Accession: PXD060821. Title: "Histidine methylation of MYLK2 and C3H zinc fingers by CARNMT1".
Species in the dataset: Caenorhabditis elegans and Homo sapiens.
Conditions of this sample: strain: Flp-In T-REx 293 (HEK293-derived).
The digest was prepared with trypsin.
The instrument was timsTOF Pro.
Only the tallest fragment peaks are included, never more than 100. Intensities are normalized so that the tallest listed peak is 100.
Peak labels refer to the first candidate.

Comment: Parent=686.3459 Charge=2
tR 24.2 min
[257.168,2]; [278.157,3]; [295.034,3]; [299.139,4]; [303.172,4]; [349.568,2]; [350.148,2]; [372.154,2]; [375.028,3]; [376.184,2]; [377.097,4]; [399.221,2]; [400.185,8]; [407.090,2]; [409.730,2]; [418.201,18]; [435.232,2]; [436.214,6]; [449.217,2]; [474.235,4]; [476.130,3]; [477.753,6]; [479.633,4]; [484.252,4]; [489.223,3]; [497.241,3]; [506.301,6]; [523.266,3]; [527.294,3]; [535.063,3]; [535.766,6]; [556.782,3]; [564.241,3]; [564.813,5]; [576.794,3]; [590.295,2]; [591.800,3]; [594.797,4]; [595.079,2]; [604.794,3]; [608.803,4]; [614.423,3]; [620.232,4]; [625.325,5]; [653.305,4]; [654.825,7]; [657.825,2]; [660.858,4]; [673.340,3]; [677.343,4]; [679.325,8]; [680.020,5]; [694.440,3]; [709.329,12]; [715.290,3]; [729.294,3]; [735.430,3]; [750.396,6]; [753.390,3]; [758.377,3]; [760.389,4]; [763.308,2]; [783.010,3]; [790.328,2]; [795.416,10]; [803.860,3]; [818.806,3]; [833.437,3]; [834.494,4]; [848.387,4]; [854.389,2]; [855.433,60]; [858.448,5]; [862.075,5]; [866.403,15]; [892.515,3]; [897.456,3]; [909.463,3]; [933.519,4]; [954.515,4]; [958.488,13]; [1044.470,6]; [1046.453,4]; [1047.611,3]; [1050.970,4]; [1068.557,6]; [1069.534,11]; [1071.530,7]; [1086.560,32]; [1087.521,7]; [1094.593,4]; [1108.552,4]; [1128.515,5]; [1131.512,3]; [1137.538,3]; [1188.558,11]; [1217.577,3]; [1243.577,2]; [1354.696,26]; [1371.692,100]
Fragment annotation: 506.301 (y4), 758.377 (y6), 855.433 (y7), 954.515 (y8), 477.753 (y8^2), 1069.534 (y9), 608.803 (y10^2), 303.172 (b2), 418.201 (b3), 866.403 (b7), 400.185 (b3-18), 848.387 (b7-18), 677.343 (precursor-18^2), 1371.692 (precursor), 350.148 (int PHD), 449.217 (int DVPH), 709.329 (int PHDPYV)
Best candidate: [Acetyl]-LFDVPHDPYVK
Confidence: 80%
Other contenders: another sequence or form, 20%